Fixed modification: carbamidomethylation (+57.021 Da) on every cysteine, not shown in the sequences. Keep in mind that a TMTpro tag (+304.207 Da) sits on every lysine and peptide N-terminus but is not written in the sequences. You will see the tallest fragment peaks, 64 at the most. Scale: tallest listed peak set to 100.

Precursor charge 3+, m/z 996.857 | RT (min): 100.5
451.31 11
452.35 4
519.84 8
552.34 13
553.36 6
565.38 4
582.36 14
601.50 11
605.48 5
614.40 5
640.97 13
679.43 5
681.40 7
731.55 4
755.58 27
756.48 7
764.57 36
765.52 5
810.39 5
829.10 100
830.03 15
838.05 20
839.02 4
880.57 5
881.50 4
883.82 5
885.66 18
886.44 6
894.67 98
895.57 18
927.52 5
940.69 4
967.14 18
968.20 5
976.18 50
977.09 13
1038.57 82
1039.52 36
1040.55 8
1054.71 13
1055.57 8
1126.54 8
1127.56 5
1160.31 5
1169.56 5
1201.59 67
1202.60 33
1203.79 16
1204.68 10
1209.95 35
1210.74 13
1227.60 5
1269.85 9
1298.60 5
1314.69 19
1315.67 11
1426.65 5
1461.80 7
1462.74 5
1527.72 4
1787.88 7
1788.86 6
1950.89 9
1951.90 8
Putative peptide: FISGSMAGATAQTFIYPMEVMK [0.99]
Mods: only the fixed ones | Molecular formula: C123[13C]14H216N26[15N]4O37S3 | Calculated mass: 2987.5456 Da | Matched intensity: 77% | Backbone bonds with an ion: 15 of 21 | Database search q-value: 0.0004 | Measured neutral mass: 2987.549 Da
Identified fragments: b14-H2O++ (829.10), b15++ (894.67), y6 (1038.57), y7 (1201.59), b16++ (976.18), y6 13C (1039.52), b13++ (764.57), y7 13C (1202.60), b13-H2O++ (755.58), b14++ (838.05), y8 (1314.69), b16-H2O++ (967.14), b15-H2O++ (885.66), y2 (582.36), b11-H2O++ (640.97), y8 13C (1315.67), y7++ (601.50), y1 (451.31), b16 (1950.89), b21++ (1269.85), y6++ (519.84), b9 (1126.54), b16 13C (1951.90), y3 (681.40), y9 (1461.80), b15 (1787.88), b15 13C (1788.86), y19++ (1169.56), b11 (1298.60), b9 13C (1127.56), y9 13C (1462.74), b12 (1426.65), b10 (1227.60), b6 (927.52), y4 (810.39), b13 (1527.72), b2 (565.38), y9++ (731.55)

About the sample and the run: Organism(s): Homo sapiens. Sample conditions: material: retina (macular punch inferior to fovea); mixed in multiplex: post-mortem interval 12 h and 18 h, 7 donors; fraction: high pH fraction 34% acetonitrile. The peptides come from proteins digested with trypsin. Fragmentation was carried out by CID, with Orbitrap Eclipse as the instrument. Expect fragment mass errors of up to 0.5 m/z.